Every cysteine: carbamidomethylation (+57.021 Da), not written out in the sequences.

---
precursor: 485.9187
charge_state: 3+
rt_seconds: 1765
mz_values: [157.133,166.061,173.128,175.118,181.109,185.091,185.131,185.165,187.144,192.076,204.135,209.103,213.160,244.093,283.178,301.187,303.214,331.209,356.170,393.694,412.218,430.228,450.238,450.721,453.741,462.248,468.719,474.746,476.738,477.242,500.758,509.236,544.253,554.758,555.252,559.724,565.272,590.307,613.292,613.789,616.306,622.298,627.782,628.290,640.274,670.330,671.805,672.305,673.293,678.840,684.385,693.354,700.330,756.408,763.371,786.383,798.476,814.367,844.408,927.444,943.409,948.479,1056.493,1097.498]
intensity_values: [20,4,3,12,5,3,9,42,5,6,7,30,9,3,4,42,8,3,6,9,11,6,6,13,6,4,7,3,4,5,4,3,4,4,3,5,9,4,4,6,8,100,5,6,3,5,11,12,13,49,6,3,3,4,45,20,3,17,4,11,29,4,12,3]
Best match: VLNERPTTDEPGK
Probability: 99%
Mods: none
Calculated mass: 1454.7365 Da
Intensity explained: 43%
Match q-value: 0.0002
Identified fragments: 622.298 (y11++), 678.840 (y12++), 185.165 (a2), 301.187 (y3), 412.218 (y4-H2O), 565.272 (y10++), 213.160 (b2), 204.135 (y2), 613.789 (y11-NH3++), 628.290 (y6-H2O), 430.228 (y4), 670.330 (y12-NH3++), 613.292 (y11-H2O++), 500.758 (y9++), 844.408 (y8), 283.178 (y3-H2O), 244.093 (NE internal)
Probably mixed in: ALIEHEMK/2 at m/z 485.75, with 544.253 (y4), 673.293 (y5), 693.354 (b6), 786.383 (y6)

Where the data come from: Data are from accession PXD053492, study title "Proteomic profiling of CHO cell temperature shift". Sample organism: Cricetulus griseus. Sample conditions: strain: CHO-K1 (monoclonal antibody producing); material: cells; medium: SFM-II; treatment: 37 °C (no shift). Proteins were cut into peptides with trypsin. MS2 spectra: HCD, acquired on Orbitrap Eclipse.